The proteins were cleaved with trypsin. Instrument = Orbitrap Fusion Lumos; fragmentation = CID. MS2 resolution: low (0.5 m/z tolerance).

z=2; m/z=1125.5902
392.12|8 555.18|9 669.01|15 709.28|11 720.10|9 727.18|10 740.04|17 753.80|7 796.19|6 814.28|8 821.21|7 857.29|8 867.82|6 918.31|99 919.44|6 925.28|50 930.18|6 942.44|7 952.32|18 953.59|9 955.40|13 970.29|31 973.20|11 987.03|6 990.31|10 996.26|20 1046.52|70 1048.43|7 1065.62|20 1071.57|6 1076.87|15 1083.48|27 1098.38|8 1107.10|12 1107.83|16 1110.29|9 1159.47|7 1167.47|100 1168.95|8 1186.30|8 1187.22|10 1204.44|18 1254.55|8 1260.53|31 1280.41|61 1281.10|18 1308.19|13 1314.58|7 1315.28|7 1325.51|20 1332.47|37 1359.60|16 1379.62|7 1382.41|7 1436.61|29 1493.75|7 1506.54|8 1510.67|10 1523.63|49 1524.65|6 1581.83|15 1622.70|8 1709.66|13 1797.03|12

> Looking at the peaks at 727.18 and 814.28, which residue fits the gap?
The difference is 87.10, which corresponds to serine (S), residue mass 87.03.

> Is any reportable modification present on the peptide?
None to report.

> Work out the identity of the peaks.
y4 392.12
y5 555.18
y6 669.01
y7 740.04
y9 925.28
y10 996.26
y11 1110.29
y12 1167.47
y13 1280.41
y14 1379.62
y15 1436.61
y16 1523.63
y17 1622.70
y18 1709.66
y20^2+ 955.40
b7 727.18
b8 814.28
b10 970.29
b11 1083.48
b13 1254.55
b14 1325.51
b15 1382.41
b16 1510.67
b17 1581.83
y16-17 1506.54
b7-18 709.28
b8-18 796.19
b10-18 952.32
b11-18 1065.62
b16-17 1493.75
a10 942.44
y16 13C 1524.65

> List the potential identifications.
* IINISSVSGVLGNAGQANYSASK	99%

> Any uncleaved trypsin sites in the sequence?
Zero missed sites.